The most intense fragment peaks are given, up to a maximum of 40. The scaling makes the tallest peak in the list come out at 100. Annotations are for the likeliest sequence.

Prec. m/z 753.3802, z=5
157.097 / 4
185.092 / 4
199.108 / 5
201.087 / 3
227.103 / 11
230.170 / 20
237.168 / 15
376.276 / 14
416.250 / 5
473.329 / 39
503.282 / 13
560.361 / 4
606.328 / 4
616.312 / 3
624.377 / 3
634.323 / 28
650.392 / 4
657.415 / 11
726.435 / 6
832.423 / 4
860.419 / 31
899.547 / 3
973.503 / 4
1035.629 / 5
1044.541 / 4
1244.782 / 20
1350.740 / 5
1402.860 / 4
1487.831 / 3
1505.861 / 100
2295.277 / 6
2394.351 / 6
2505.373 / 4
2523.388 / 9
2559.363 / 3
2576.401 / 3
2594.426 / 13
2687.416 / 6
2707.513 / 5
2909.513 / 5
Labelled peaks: 376.28 -> y1+, 473.33 -> y2+, 237.17 -> y2++, 560.36 -> y3+, 657.42 -> y4+, 416.25 -> b1+, 503.28 -> b2+, 634.32 -> b3+, 860.42 -> b5+, 973.50 -> b6+, 1044.54 -> b7+, 726.44 -> y5-H3PO4+, 616.31 -> b3-H2O+, 2559.36 -> b16-H3PO4+, 2687.42 -> b17-H3PO4+, 606.33 -> a3+, 832.42 -> a5+, 157.10 -> int. PS-CO, 185.09 -> int. PS, 199.11 -> int. PE-CO, 201.09 -> int. AE, 227.10 -> int. PE, 230.17 -> cleaved tag
Top candidate: (tmt)-WSMPELAEVEENK(tmt)K(tmt)MS(ph)QPGS(ph)PSPK(tmt) - 99%
Modified residues: a TMT 6/10/11-plex tag on the N-terminus, a TMT 6/10/11-plex tag on K13, a TMT 6/10/11-plex tag on K14, phosphorylation on S16, phosphorylation on S20 and a TMT 6/10/11-plex tag on K24
Formula: C148[13C]16H266N34[15N]4O53P2S2
Theoretical neutral mass: 3761.8622 Da
Mass error: +0.6 ppm
Intensity explained: 55%
Cleavages seen: 10 of 23
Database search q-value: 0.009
Protein: Chromodomain-helicase-DNA-binding protein 4 (CHD4, Q14839)
Organism: Homo sapiens
Order taken from the database: P4-E5, E8-S20

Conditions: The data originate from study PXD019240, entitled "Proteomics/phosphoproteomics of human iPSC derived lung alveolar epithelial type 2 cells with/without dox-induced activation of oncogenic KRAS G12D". Sample from Homo sapiens. Sample conditions: strain: iPSC line with NKX2-1 GFP and SFTPC tdTomato reporters; material: iPSC-derived alveolar epithelial type 2 cells; genotype: doxycycline-inducible KRAS G12D in AAVS1; extract: phosphopeptide enrichment; tmt mix: doxycycline vs vehicle. Protease used: trypsin. Acquisition was done on Q Exactive HF-X. Fragment peaks have been charge-reduced to 1+ wherever their charge could be determined.